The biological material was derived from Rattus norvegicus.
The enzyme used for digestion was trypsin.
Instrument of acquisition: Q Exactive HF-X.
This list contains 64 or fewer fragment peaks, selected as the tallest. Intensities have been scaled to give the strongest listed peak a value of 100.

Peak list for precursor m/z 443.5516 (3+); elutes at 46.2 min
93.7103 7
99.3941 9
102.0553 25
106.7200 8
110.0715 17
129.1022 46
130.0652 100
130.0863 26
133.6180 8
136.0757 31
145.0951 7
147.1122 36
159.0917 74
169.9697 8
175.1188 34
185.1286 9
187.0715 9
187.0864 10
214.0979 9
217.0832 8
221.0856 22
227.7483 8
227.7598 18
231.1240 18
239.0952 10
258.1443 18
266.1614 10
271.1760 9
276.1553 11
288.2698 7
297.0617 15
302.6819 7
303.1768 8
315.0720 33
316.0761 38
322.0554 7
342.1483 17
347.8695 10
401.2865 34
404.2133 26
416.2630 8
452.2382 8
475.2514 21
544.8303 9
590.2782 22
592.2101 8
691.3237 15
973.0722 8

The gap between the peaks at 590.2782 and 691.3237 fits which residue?
The gap amounts to 101.0455; the matching residue is threonine (T) at residue mass 101.0477.

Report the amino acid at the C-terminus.
Lysine (K)

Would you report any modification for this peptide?
None.

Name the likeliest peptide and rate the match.
KHWWTDAGAEK
Reliability: 99%
Also possible: none in contention

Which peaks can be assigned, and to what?
102.06 immonium E, 110.07 immonium H, 129.10 y1-18, 130.09 y1-17, 147.11 y1, 159.09 immonium W, 258.14 y2-18, 266.16 b2, 276.16 y2, 404.21 y4, 452.24 b3, 475.25 y5, 590.28 y6, 691.32 y7

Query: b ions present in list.
b2 and b3.

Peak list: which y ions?
y1, y2, y4, y5, y6 and y7.

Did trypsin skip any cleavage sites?
Yes, 1: after K1.

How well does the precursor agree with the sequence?
Since the calculated m/z is 443.5509, the error works out to +1.5 ppm.